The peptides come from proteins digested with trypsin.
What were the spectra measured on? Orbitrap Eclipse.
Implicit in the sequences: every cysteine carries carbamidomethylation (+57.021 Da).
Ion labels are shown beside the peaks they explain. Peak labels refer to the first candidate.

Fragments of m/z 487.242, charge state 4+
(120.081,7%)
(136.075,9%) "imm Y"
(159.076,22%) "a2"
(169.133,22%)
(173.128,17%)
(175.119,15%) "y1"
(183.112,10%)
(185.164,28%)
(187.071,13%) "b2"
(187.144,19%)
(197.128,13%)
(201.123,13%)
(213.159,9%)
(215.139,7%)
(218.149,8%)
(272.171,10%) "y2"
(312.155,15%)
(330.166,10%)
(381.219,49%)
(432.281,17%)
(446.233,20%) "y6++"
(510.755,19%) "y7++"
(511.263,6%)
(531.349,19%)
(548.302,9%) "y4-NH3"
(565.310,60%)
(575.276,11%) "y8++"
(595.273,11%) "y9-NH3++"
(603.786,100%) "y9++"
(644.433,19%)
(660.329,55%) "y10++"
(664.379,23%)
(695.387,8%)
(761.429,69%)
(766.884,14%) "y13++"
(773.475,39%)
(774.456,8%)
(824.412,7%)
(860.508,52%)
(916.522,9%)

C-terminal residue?
Arginine (R).

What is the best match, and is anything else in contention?
- DALNGGVLGEEYYHRPR, probability 99%

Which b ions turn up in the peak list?
b2.

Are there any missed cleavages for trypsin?
It has none.